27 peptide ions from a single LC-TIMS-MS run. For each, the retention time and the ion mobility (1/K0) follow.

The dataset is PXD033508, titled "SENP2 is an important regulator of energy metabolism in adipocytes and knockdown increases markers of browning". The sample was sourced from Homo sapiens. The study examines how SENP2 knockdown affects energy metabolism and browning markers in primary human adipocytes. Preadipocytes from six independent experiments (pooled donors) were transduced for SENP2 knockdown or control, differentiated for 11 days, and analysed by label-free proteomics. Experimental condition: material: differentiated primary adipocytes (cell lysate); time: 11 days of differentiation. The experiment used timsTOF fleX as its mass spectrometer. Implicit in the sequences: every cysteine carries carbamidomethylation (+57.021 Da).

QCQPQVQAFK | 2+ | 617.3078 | 10.0 min | 0.916
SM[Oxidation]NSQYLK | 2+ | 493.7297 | 5.4 min | 0.808
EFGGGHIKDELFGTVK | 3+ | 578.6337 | 34.5 min | 0.830
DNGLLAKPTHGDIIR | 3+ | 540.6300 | 17.9 min | 0.820
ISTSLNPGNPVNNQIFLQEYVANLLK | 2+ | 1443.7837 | 79.8 min | 1.393
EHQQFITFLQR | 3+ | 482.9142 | 39.3 min | 0.750
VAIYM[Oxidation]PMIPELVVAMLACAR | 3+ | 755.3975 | 80.9 min | 1.006
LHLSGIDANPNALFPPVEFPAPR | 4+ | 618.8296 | 64.7 min | 0.930
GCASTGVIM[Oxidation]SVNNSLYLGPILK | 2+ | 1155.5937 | 60.6 min | 1.202
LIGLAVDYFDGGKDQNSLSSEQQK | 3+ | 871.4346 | 48.5 min | 0.938
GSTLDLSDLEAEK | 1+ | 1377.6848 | 37.4 min | 1.547
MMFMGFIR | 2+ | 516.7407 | 63.1 min | 0.828
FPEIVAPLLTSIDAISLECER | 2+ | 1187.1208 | 80.3 min | 1.308
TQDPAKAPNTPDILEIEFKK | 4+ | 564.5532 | 39.2 min | 0.867
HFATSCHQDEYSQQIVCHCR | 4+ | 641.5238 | 8.5 min | 0.863
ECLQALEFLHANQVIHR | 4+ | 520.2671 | 46.3 min | 0.762
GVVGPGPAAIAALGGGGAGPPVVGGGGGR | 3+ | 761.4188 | 51.1 min | 0.916
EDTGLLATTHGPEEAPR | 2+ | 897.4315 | 17.4 min | 1.056
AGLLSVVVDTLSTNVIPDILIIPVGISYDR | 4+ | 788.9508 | 81.9 min | 1.035
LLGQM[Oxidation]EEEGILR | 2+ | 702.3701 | 31.3 min | 0.954
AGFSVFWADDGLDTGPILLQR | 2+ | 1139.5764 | 79.3 min | 1.258
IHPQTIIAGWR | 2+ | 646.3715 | 33.0 min | 0.943
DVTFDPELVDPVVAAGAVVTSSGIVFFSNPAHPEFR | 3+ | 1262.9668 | 80.4 min | 1.402
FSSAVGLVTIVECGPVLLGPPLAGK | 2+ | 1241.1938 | 79.7 min | 1.307
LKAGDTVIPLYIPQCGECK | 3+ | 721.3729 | 44.9 min | 0.869
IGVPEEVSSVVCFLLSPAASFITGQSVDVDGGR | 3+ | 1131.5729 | 81.6 min | 1.114
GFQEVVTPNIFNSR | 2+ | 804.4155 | 49.6 min | 1.034